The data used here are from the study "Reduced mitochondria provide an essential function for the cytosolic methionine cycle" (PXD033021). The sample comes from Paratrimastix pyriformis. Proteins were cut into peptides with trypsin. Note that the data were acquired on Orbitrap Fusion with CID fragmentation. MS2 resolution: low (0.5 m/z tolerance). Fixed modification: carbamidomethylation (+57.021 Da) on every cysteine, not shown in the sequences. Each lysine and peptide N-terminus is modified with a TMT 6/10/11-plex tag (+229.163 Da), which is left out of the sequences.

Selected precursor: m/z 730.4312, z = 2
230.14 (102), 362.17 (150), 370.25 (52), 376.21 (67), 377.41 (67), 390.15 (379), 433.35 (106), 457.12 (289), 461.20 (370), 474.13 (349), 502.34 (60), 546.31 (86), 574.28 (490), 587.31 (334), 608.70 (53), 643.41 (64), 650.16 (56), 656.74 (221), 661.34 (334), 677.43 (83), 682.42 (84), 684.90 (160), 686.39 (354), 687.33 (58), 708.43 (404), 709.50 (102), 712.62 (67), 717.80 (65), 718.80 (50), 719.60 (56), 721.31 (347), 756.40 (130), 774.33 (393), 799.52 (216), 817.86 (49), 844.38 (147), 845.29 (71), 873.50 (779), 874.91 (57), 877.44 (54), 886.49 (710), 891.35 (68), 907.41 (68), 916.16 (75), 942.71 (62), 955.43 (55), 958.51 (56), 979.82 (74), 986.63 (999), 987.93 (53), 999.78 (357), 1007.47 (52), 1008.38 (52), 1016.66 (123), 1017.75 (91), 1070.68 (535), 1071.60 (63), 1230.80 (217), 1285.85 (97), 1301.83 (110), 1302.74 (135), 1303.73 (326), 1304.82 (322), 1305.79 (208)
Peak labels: a1 at 362.17, b1 at 390.15, a2 at 433.35, y4-17 at 457.12, b2 at 461.20, y4 at 474.13, a3 at 546.31, b3 at 574.28, y5 at 587.31, b4-18 at 643.41, b4 at 661.34, y6 at 686.39, y6 M+1 at 687.33, p-18^2 at 721.31, b5-18 at 756.40, b5 at 774.33, y7 at 799.52, b6 at 873.50, y8 at 886.49, a7 at 958.51, b7 at 986.63, y9 at 999.78, y10 at 1070.68, y10 M+1 at 1071.60, b10 at 1285.85
Suggested sequence: CALSLVLPTTR (99%)
Molecular formula: C61[13C]4H115N16[15N]O18S | Precursor error: +3.2 ppm | Matched intensity: 66% | Cleavages seen: 8 of 10 | Protein match: Scavenger mRNA decapping enzyme (PAPYR_3683, A0ABQ8UPB1) | Residues: 303-313 | Taxon: Paratrimastix pyriformis | Precursor neutral mass: 1458.848 Da | Order taken from the database: P8-T10